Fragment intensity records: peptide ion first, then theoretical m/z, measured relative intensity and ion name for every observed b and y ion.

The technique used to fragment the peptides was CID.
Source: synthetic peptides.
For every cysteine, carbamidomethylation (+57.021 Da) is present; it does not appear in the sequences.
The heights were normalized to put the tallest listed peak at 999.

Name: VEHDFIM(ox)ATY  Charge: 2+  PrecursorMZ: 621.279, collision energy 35
182.081, 37 = y1
229.118, 6 = b2
283.129, 128 = y2
314.640, 1 = b5++
354.166, 52 = y3
366.177, 12 = b3
444.700, 20 = b7++
480.218, 51 = b8++
481.204, 30 = b4
501.201, 107 = y4
530.742, 999 = b9++
571.745, 9 = y9++
614.285, 8 = y5
628.273, 11 = b5
741.357, 158 = b6
761.354, 11 = y6
876.381, 4 = y7
888.392, 205 = b7
959.429, 236 = b8
1013.440, 6 = y8
1060.477, 213 = b9

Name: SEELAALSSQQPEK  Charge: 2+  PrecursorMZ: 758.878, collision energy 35
217.082, 10 = b2
276.155, 15 = y2
346.124, 45 = b3
373.208, 628 = y3
402.198, 1 = y7++
459.209, 61 = b4
494.259, 18 = y9++
501.267, 253 = y4
529.777, 7 = y10++
530.246, 124 = b5
586.320, 13 = y11++
601.283, 249 = b6
629.325, 218 = y5
650.841, 59 = y12++
714.367, 635 = b7
715.362, 154 = y13++
716.357, 590 = y6
801.399, 335 = b8
803.389, 999 = y7
888.431, 83 = b9
916.473, 433 = y8
987.511, 402 = y9
1016.490, 263 = b10
1058.548, 179 = y10
1144.548, 792 = b11
1171.632, 46 = y11
1241.601, 13 = b12
1300.674, 9 = y12
1370.643, 94 = b13

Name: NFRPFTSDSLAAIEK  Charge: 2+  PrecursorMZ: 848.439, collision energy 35
262.119, 81 = b2
276.155, 256 = y2
366.219, 37 = y7++
389.239, 259 = y3
418.220, 430 = b3
460.277, 363 = y4
467.248, 33 = y9++
515.273, 18 = b4
517.772, 116 = y10++
526.743, 139 = b9++
531.314, 213 = y5
583.285, 398 = b10++
591.306, 91 = y11++
618.804, 601 = b11++
644.398, 200 = y6
654.323, 735 = b12++
662.341, 309 = b5
731.430, 978 = y7
763.389, 359 = b6
775.386, 383 = b14++
791.417, 213 = y14++
933.489, 108 = y9
965.448, 999 = b8
1034.536, 104 = y10
1052.480, 154 = b9
1165.564, 479 = b10
1181.605, 50 = y11
1236.601, 661 = b11
1278.658, 538 = y12
1307.638, 906 = b12
1420.722, 956 = b13
1434.759, 76 = y13
1549.765, 419 = b14

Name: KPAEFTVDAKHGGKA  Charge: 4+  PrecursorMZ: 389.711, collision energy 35
113.581, 1 = b2++
138.089, 2 = y3++
149.100, 1 = b3++
157.089, 6 = y5+++
166.600, 6 = y4++
213.621, 20 = b4++
218.150, 20 = y2
223.466, 78 = y7+++
226.155, 48 = b2
235.130, 141 = y5++
261.808, 55 = y8+++
275.171, 15 = y3
287.155, 24 = b5++
294.831, 287 = y9+++
297.192, 45 = b3
299.177, 31 = y6++
328.514, 389 = y10+++
332.193, 109 = y4
334.696, 346 = y7++
337.679, 169 = b6++
363.198, 38 = b10+++
377.537, 278 = y11+++
387.213, 1 = b7++
392.209, 71 = y8++
426.235, 173 = b4
441.743, 999 = y9++
444.230, 57 = y13+++
469.252, 163 = y5
476.581, 633 = y14+++
480.245, 20 = b9++
489.597, 110 = b14+++
492.267, 536 = y10++
544.293, 31 = b10++
565.801, 118 = y11++
573.303, 223 = b5
597.347, 31 = y6
612.822, 15 = b11++
630.323, 22 = y12++
641.333, 3 = b12++
665.841, 8 = y13++
668.384, 10 = y7
674.351, 143 = b6
773.419, 6 = b7
783.411, 10 = y8
888.446, 7 = b8
959.483, 1 = b9
983.527, 1 = y10

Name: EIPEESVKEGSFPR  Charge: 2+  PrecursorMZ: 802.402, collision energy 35
243.134, 2 = b2
272.172, 13 = y2
340.187, 1 = b3
419.240, 14 = y3
456.737, 3 = b8++
460.253, 3 = y8++
469.229, 1 = b4
503.769, 10 = y9++
506.272, 8 = y4
521.259, 2 = b9++
563.294, 69 = y5
568.291, 44 = y10++
593.285, 2 = b11++
598.272, 7 = b5
632.812, 6 = y11++
681.338, 999 = y12++
685.304, 7 = b6
692.336, 59 = y6
715.346, 8 = b13++
737.880, 61 = y13++
784.372, 124 = b7
820.431, 65 = y7
912.467, 4 = b8
919.500, 19 = y8
1006.532, 52 = y9
1041.510, 18 = b9
1098.531, 2 = b10
1135.574, 23 = y10
1185.563, 6 = b11
1264.617, 8 = y11
1332.632, 4 = b12
1361.670, 47 = y12
1429.685, 5 = b13
1474.754, 1 = y13

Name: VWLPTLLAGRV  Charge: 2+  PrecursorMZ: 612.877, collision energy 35
258.169, 60 = y5++
274.187, 6 = y2
286.155, 441 = b2
331.209, 53 = y3
365.235, 1 = y7++
399.239, 260 = b3
402.246, 73 = y4
413.761, 42 = y8++
470.303, 207 = y9++
496.292, 9 = b4
515.330, 92 = y5
554.337, 244 = b10++
563.343, 11 = y10++
597.340, 11 = b5
628.414, 18 = y6
710.424, 75 = b6
729.462, 18 = y7
823.508, 53 = b7
826.515, 999 = y8
894.545, 50 = b8
939.599, 309 = y9
951.566, 9 = b9
1107.667, 2 = b10
1125.678, 4 = y10

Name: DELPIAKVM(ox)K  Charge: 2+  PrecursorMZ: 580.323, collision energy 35
245.077, 397 = b2
294.148, 36 = y2
353.220, 11 = y6++
358.161, 115 = b3
384.219, 9 = b7++
393.217, 71 = y3
401.746, 578 = y7++
455.214, 32 = b4
458.288, 512 = y8++
507.270, 20 = b9++
521.312, 79 = y4
522.810, 199 = y9++
568.298, 118 = b5
592.349, 112 = y5
639.335, 57 = b6
705.433, 69 = y6
767.430, 12 = b7
802.486, 999 = y7
866.498, 27 = b8
915.570, 41 = y8
1013.534, 59 = b9

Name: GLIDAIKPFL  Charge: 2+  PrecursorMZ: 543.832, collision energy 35
171.113, 50 = b2
279.170, 50 = y2
284.197, 195 = b3
309.205, 1 = y5++
344.723, 5 = y6++
356.224, 12 = b7++
376.223, 776 = y3
399.224, 147 = b4
402.237, 4 = y7++
404.750, 8 = b8++
458.779, 815 = y8++
470.261, 512 = b5
478.284, 65 = b9++
504.318, 999 = y4
515.321, 100 = y9++
583.345, 981 = b6
617.402, 664 = y5
688.439, 319 = y6
711.440, 309 = b7
803.466, 840 = y7
808.493, 38 = b8
916.550, 210 = y8
955.561, 152 = b9
1029.634, 1 = y9

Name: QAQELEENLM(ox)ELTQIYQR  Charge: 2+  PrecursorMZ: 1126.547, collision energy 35
457.204, 23 = b4
466.241, 782 = y3
570.288, 48 = b5
579.325, 388 = y4
599.300, 24 = y9++
699.331, 11 = b6
707.383, 439 = y5
808.431, 999 = y6
828.373, 88 = b7
898.448, 48 = y14++
921.515, 289 = y7
942.416, 107 = b8
962.970, 63 = y15++
1026.999, 119 = y16++
1050.558, 378 = y8
1055.500, 312 = b9
1062.518, 275 = y17++
1197.593, 321 = y9
1202.536, 140 = b10
1310.677, 180 = y10
1331.578, 95 = b11
1424.720, 296 = y11
1444.662, 263 = b12
1545.710, 81 = b13
1553.763, 226 = y12
1673.769, 190 = b14
1682.805, 129 = y13
1786.853, 270 = b15
1795.890, 59 = y14
1924.932, 8 = y15
1949.916, 69 = b16

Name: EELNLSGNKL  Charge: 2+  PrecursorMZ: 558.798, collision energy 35
259.092, 86 = b2
260.197, 128 = y2
316.192, 11 = y6++
372.177, 40 = b3
373.214, 16 = y7++
374.240, 44 = y3
429.756, 150 = y8++
431.261, 431 = y4
486.219, 51 = b4
493.251, 235 = b9++
494.277, 52 = y9++
518.293, 999 = y5
599.304, 159 = b5
631.377, 294 = y6
686.336, 64 = b6
743.357, 17 = b7
745.420, 352 = y7
857.400, 62 = b8
858.504, 207 = y8
985.495, 59 = b9
987.547, 8 = y9